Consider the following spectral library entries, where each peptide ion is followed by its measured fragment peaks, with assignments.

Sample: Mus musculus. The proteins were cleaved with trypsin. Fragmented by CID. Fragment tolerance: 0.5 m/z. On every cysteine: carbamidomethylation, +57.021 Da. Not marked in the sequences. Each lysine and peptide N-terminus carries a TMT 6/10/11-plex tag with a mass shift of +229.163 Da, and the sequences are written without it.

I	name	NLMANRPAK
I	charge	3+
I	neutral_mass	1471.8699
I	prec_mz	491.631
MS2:
230.28; 78
272.62; 27
301.23; 31
363.47; 37
376.25; 74 <y(1)>
416.81; 238
439.43; 81
443.38; 23 <y(6)++>
447.33; 45 <y(2)>
451.33; 94
456.99; 170
458.59; 28
459.77; 55
465.57; 500 <b(6)++>
472.19; 73
474.24; 62
475.35; 25
477.08; 64
480.62; 37
482.94; 43
484.82; 27
486.11; 192
508.94; 30 <y(7)++>
527.26; 29
544.27; 343 <y(3)>
545.30; 88 <y(3) isotope>
549.21; 25
549.94; 29
558.58; 145
565.53; 65 <y(8)++>
587.25; 118
588.13; 59
589.13; 23
622.70; 113
642.34; 115 <b(4)-NH3>
649.99; 42
651.32; 27
658.10; 382
659.57; 999 <b(4)>
684.62; 27
$$$$
Chance of being right: 99%

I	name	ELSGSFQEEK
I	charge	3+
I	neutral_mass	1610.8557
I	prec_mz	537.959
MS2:
230.15; 83
276.06; 71
308.73; 87
317.60; 128 <y(3)++>
372.68; 100
376.21; 665 <y(1)>
381.72; 260 <y(4)++>
416.60; 207 <b(6)-H2O++>
423.54; 370
425.80; 217 <b(6)++>
455.13; 70 <y(5)++>
458.02; 92
480.78; 175 <b(7)-H2O++>
489.77; 400 <b(7)++>
503.07; 420
505.20; 745 <y(2)>
517.14; 188
519.72; 109
520.72; 260
523.11; 69
526.00; 552
528.99; 138
531.84; 455 <precursor-H2O+++>
545.53; 106
554.22; 999 <b(8)++>
609.79; 111 <b(9)-H2O++>
611.10; 81
617.17; 145 <y(3)-NH3>
618.90; 656 <b(9)++>
634.10; 401 <y(3)>
635.22; 88 <y(3) isotope>
692.57; 101
694.52; 103
703.11; 188 <b(5)>
728.30; 269
729.64; 321
732.03; 87
767.91; 163
850.37; 303 <b(6)>
978.20; 122 <b(7)>
$$$$
Chance of being right: 99%